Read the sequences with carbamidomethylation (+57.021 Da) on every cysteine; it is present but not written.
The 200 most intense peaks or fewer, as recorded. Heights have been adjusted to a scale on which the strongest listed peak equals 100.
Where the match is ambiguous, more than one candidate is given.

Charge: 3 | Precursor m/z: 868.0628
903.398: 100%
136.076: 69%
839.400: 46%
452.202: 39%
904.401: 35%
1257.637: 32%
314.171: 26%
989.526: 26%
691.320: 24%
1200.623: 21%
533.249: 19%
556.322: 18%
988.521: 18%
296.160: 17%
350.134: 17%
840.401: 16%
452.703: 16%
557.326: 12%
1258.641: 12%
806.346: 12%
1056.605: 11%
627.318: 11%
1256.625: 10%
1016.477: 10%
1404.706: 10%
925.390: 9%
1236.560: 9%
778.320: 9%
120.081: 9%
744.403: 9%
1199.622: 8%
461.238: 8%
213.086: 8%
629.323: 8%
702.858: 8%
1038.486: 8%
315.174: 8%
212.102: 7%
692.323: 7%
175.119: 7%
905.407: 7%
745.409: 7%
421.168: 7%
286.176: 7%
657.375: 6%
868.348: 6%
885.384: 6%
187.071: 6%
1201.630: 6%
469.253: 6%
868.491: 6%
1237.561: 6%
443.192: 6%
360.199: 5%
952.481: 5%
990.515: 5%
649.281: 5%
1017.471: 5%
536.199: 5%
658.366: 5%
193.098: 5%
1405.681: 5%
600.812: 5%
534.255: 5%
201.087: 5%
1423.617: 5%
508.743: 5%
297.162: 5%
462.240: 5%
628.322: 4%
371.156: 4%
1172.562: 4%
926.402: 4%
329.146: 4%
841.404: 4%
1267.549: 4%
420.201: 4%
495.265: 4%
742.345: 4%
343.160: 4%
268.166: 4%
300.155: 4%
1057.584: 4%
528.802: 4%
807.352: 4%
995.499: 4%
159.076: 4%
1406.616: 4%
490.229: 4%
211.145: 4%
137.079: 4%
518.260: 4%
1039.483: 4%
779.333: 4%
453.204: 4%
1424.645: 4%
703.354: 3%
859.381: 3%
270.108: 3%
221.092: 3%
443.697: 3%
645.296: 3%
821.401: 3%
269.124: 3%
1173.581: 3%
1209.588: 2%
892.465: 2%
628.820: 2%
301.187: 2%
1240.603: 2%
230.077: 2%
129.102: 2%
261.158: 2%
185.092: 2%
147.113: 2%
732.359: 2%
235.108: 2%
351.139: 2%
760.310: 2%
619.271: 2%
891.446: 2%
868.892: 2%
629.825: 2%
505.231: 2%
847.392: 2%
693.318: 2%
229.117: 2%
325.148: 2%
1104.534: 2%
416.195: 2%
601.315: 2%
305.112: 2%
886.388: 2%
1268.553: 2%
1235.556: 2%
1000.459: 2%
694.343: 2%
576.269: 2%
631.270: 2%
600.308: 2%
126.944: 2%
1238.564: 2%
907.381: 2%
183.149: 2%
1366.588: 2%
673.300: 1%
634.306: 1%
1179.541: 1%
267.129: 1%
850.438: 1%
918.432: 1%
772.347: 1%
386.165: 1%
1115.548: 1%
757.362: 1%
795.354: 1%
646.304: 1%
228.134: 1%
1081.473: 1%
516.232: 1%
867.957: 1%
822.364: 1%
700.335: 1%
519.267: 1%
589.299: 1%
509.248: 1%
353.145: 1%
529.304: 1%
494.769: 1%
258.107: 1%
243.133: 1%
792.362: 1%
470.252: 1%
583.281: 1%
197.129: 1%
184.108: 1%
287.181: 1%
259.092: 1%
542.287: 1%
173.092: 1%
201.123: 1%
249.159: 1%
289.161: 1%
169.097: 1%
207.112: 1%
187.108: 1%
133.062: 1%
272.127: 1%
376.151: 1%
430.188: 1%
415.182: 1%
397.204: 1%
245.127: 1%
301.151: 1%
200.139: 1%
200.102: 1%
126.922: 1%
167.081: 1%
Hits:
  DAYADLEFLNDVGYLPDGTPM[Oxidation]NR - 0.99
Modified residues: oxidation on M21
Molecular formula: C114H168N28O40S
Precursor mass error: -1.1 ppm
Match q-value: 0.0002
Matched peaks: 175.119 -> y1 +R, 289.161 -> y2 +N, 533.249 -> y4 +PM[Oxidation], 267.129 -> y4(2+), 634.306 -> y5 +T, 691.320 -> y6 +G, 806.346 -> y7 +D, 903.398 -> y8 +P, 452.202 -> y8(2+), 1016.477 -> y9 +L, 508.743 -> y9(2+), 1179.541 -> y10 +Y, 1236.560 -> y11 +G, 839.400 -> y15(2+), 187.071 -> b2 +DA, 350.134 -> b3 +Y, 421.168 -> b4 +A, 536.199 -> b5 +D, 649.281 -> b6 +L, 778.320 -> b7 +E, 925.390 -> b8 +F, 1038.486 -> b9 +L, 1267.549 -> b11 +ND, 1423.617 -> b13 +VG, 469.253 -> y4-CH4SO, 627.318 -> y6-CH4SO, 673.300 -> y6-H2O, 742.345 -> y7-CH4SO, 885.384 -> y8-H2O, 420.201 -> y8-CH4SO(2+), 443.192 -> y8-H2O(2+), 952.481 -> y9-CH4SO, 1115.548 -> y10-CH4SO, 1172.562 -> y11-CH4SO, 1235.556 -> y22-NH3(2+), 631.270 -> b6-H2O, 760.310 -> b7-H2O, 907.381 -> b8-H2O, 1406.616 -> b13-NH3, 159.076 -> a2, 183.149 -> internal-LP-CO, 185.092 -> internal-PD-CO, 193.098 -> internal-GY-CO, 200.139 -> internal-LN-CO, 201.123 -> internal-DL-CO, 207.112 -> internal-AY-CO, 211.145 -> internal-LP, 213.086 -> internal-PD, 221.092 -> internal-GY, 228.134 -> internal-LN, 229.117 -> internal-DL, 230.077 -> internal-ND, 235.108 -> internal-AY, 243.133 -> internal-LE, 261.158 -> internal-FL, 270.108 -> internal-PDG, 300.155 -> internal-ADL, 329.146 -> internal-NDV, 343.160 -> internal-LND, 371.156 -> internal-PDGT, 386.165 -> internal-NDVG, 490.229 -> internal-FLND, 505.231 -> internal-DLEF, 120.081 -> Imm-F, 136.076 -> Imm-Y, 137.079 -> Imm-Y isotope, 351.139 -> b3 isotope, 443.697 -> y8-H2O(2+) isotope, 452.703 -> y8(2+) isotope, 453.204 -> y8(2+) 2nd isotope, 470.252 -> y4-CH4SO isotope, 509.248 -> y9(2+) isotope, 534.255 -> y4 isotope, 628.322 -> y6-CH4SO isotope, 692.323 -> y6 isotope, 807.352 -> y7 isotope, 886.388 -> y8-H2O isotope, 904.401 -> y8 isotope, 905.407 -> y8 2nd isotope, 1039.483 -> b9 isotope, 1237.561 -> y11 isotope, 1238.564 -> y11 2nd isotope, 1268.553 -> b11 isotope

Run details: Proteins were digested with trypsin. Acquired with HCD fragmentation.